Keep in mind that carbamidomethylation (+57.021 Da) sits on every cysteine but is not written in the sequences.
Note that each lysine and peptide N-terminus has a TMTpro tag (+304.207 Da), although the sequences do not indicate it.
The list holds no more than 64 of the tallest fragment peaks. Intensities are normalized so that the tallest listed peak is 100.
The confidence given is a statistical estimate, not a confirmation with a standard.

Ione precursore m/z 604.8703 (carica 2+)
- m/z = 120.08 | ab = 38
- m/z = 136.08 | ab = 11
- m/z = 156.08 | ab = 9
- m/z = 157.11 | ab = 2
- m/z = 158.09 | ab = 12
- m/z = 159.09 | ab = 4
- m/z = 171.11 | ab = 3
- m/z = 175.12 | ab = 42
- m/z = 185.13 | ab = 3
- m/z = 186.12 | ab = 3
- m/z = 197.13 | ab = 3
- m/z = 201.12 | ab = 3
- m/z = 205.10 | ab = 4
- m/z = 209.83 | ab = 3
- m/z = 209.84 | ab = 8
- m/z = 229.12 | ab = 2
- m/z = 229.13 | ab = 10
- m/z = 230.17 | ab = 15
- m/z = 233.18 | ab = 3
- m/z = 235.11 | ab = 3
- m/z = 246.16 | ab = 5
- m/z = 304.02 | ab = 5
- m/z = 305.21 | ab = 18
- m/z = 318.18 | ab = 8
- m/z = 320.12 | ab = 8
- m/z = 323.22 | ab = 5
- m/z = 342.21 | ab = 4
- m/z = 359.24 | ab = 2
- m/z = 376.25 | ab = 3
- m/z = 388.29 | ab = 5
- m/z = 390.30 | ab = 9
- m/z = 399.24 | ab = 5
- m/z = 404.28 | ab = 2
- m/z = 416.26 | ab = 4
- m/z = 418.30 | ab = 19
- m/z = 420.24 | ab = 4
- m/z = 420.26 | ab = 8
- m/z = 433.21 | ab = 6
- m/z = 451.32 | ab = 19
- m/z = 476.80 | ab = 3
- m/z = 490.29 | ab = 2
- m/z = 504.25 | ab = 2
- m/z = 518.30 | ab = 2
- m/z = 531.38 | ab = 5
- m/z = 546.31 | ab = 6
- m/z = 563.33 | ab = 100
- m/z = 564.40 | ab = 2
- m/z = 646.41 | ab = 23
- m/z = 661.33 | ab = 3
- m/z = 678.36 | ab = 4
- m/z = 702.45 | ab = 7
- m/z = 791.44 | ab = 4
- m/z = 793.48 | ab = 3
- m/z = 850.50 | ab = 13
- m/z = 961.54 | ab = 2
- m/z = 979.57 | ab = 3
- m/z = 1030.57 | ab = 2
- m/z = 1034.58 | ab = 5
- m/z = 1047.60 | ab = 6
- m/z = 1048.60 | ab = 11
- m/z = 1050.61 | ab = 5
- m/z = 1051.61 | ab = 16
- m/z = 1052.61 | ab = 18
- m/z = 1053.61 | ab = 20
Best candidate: LIDFGLAR [medium, 70%]; or ILDFGLAR [very low, 30%]
These differ only by I and L, which have the same mass.
Neutral mass: 1207.726 Da
Ions assigned (top candidate): 120.08: imm(F), 157.11: y(1)-H2O, 158.09: y(1)-NH3, 171.11: internal GL, 175.12: y(1), 185.13: internal LA, 201.12: internal ID-CO, 205.10: internal FG, 229.12: internal ID, 229.13: y(2)-NH3, 246.16: y(2), 305.21: whole tag, 318.18: internal FGL, 320.12: internal DFG, 342.21: y(3)-NH3, 359.24: y(3), 390.30: a(1), 399.24: y(4)-NH3, 416.26: y(4), 418.30: b(1), 433.21: internal IDFG, 531.38: b(2), 546.31: y(5)-NH3, 563.33: y(5), 646.41: b(3), 661.33: y(6)-NH3, 678.36: y(6), 791.44: y(7), 793.48: b(4), 850.50: b(5)

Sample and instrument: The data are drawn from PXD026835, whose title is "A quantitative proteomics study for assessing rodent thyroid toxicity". Sample organism: Rattus norvegicus. The sample: strain: Wistar (RjHan:WI), male; material: liver; fraction: 1. Digestion was done with trypsin. The fragmentation method was HCD, and the measurements were made on Q Exactive HF.